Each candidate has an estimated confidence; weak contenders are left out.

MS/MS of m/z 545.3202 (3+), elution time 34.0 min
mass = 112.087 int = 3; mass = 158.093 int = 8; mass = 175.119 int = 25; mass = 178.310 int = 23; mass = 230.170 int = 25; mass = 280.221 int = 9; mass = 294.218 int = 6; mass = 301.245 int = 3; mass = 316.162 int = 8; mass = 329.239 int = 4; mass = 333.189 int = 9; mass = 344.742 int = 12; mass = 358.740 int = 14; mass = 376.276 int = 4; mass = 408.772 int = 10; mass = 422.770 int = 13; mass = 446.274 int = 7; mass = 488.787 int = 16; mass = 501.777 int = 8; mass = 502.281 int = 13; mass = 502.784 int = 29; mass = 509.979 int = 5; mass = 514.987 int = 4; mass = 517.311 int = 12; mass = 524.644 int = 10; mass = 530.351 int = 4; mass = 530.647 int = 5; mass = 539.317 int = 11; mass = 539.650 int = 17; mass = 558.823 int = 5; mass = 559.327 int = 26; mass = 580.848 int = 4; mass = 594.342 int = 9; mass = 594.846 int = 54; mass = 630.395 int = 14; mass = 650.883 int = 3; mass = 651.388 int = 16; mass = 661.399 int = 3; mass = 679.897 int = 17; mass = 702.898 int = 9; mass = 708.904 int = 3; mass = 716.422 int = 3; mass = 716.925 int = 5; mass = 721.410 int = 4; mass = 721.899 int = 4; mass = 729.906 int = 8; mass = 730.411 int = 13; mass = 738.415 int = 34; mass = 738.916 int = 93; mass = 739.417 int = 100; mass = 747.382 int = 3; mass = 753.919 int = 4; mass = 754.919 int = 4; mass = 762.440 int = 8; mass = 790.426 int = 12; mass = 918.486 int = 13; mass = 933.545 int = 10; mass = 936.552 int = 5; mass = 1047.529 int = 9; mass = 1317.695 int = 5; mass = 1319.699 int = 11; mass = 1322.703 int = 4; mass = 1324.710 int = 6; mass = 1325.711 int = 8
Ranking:
* [TMT6plex]-K[TMT6plex]EQC[Carbamidomethyl]LALGTR, 99%
Intensity explained: 41%
Backbone bonds with an ion: 9 of 9
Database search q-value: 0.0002
Precursor neutral mass: 1632.939 Da
Order not fixed by the main ion series: none
Ion assignments: [(112.087, "imm(R-NH3)"), (158.093, "y1-NH3"), (175.119, "y1"), (230.170, "whole tag"), (294.218, "b1 2+"), (316.162, "y3-NH3"), (333.189, "y3"), (358.740, "b2 2+"), (422.770, "b3 2+"), (446.274, "y4"), (502.784, "b4 2+"), (517.311, "y5"), (539.317, "precursor-H2O 3+"), (539.650, "precursor-NH3 3+"), (559.327, "b5 2+"), (594.846, "b6 2+"), (630.395, "y6"), (651.388, "b7 2+"), (679.897, "b8 2+"), (790.426, "y7"), (918.486, "y8"), (1047.529, "y9")]

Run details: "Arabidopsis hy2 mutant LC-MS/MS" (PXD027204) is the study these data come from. This one is from Arabidopsis thaliana. Sample details: strain: Col-4; material: seedlings; genotype: wild type; medium: half-strength Murashige and Skoog, 1% sucrose, agar; fraction: 5. Enzyme: trypsin. Spectra from Orbitrap Fusion Lumos, fragmentation method HCD.